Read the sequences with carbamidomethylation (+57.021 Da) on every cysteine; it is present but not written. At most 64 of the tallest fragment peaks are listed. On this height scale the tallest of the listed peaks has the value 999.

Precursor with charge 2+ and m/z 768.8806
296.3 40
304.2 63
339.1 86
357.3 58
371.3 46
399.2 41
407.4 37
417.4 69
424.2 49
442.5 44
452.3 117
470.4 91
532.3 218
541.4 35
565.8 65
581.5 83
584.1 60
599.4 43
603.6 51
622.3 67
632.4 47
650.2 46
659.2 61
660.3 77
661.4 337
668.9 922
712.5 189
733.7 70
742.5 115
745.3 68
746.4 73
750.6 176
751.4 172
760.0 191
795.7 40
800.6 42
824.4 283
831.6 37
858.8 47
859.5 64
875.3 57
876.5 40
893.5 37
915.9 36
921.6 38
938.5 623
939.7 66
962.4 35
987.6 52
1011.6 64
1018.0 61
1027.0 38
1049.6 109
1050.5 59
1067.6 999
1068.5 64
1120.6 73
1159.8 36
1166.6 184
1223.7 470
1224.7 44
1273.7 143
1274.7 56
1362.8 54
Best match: LSLGVENYEDIER
Est. probability: 99%
Mods: none; Molecular formula: C66H105N17O25; Calculated mass: 1535.7468 Da; Mass error: -0.1 ppm; Cleavages seen: 12 of 12; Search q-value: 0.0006; From protein: homocysteine desulfhydrase (NWMN_0351, A0A0H3KEB2); Residues: 340-352; Measured neutral mass: 1535.747 Da; Order taken from the database: none
Assigned peaks:
296.3 40 b3-H2O
304.2 63 y2
339.1 86 n/a
357.3 58 n/a
371.3 46 b4
399.2 41 n/a
407.4 37 n/a
417.4 69 y3
424.2 49 n/a
442.5 44 a5
452.3 117 b5-H2O
470.4 91 b5
532.3 218 y4
541.4 35 n/a
565.8 65 n/a
581.5 83 b6-H2O
584.1 60 n/a
599.4 43 b6
603.6 51 n/a
622.3 67 n/a
632.4 47 n/a
650.2 46 n/a
659.2 61 n/a
660.3 77 n/a
661.4 337 y5
668.9 922 y11^2+
712.5 189 y12^2+
733.7 70 n/a
742.5 115 n/a
745.3 68 n/a
746.4 73 n/a
750.6 176 n/a
751.4 172 n/a
760.0 191 p-H2O^2+
795.7 40 n/a
800.6 42 n/a
824.4 283 y6
831.6 37 n/a
858.8 47 n/a
859.5 64 b8-NH3
875.3 57 n/a
876.5 40 b8
893.5 37 n/a
915.9 36 n/a
921.6 38 n/a
938.5 623 y7
939.7 66 y7 iso1
962.4 35 n/a
987.6 52 b9-H2O
1011.6 64 n/a
1018.0 61 n/a
1027.0 38 n/a
1049.6 109 y8-H2O
1050.5 59 n/a
1067.6 999 y8
1068.5 64 y8 iso1
1120.6 73 b10
1159.8 36 n/a
1166.6 184 y9
1223.7 470 y10
1224.7 44 y10 iso1
1273.7 143 n/a
1274.7 56 n/a
1362.8 54 b12

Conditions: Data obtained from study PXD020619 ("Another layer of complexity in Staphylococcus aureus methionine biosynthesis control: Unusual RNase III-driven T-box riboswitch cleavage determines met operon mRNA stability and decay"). The sample material stems from Staphylococcus aureus subsp. aureus str. Newman. Sample conditions: strain: Newman; material: cells; medium: chemically defined medium without methionine; treatment: methionine addition after methionine deprivation; dose: 10 mM methionine. For digestion, trypsin was used. The fragment scans are low resolution (about ±0.5 m/z).